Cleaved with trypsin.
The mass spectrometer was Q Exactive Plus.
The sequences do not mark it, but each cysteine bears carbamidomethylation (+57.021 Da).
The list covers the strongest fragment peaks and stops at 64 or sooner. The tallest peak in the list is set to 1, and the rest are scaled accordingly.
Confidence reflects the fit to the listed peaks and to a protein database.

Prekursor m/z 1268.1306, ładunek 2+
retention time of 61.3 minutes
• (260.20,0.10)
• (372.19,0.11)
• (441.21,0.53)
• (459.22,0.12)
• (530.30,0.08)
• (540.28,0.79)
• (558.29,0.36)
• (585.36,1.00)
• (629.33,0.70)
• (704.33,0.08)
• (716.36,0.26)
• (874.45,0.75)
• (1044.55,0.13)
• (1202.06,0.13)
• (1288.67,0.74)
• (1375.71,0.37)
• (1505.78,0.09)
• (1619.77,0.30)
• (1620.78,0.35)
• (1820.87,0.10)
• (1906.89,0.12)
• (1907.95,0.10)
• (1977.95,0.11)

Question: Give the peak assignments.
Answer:
260.20	y2
585.36	y5
874.45	y8
1044.55	y10
1288.67	y12
1375.71	y13
1619.77	y15
1977.95	y19
372.19	b3
459.22	b4
558.29	b5
629.33	b6
716.36	b7
441.21	b4-H2O
540.28	b5-H2O
530.30	a5
1620.78	y15 13C

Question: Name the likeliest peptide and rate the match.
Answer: [Gln->pyro-Glu]-QFISVASSIDESPFGISSDPEVLK [99%]

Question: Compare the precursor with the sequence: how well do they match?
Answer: theoretical_mz=1268.1287; error=+1.5 ppm.

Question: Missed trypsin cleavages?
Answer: The peptide contains none.

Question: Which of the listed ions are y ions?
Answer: y2, y5, y8, y10, y12, y13, y15 and y19.

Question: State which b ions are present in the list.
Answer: b3, b4, b5, b6 and b7.